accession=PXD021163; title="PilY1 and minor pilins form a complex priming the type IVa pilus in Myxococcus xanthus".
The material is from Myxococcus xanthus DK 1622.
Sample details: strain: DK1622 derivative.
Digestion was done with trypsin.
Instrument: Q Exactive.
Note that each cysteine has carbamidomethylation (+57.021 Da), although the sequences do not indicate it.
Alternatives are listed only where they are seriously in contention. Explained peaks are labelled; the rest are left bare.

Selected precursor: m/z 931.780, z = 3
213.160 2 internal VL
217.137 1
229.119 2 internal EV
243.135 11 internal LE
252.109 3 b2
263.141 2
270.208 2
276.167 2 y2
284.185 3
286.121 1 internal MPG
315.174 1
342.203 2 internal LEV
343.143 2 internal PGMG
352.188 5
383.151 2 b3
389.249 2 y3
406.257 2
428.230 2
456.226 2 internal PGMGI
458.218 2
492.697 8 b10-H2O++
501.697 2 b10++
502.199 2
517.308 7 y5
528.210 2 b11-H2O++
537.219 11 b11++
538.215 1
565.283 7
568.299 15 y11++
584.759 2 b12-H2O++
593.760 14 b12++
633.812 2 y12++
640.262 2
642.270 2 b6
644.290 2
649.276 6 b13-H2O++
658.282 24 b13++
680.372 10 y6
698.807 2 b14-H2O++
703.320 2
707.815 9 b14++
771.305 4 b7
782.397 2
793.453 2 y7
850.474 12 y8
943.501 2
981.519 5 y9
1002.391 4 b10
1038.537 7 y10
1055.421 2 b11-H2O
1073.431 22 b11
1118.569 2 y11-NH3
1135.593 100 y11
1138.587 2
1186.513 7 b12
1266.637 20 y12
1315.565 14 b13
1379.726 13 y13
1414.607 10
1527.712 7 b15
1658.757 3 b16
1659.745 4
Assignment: NHMTGTESSGALEVLMPGMGIYGALTR (prob. 0.99)
Theoretical neutral mass: 2792.3296 Da | Intensity explained: 87% | Backbone bonds with an ion: 19 of 26 | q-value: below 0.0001 | Measured neutral mass: 2792.318 Da | Order taken from the database: N1-H2, T4-T6, S8-G10, G23-A24, T26-R27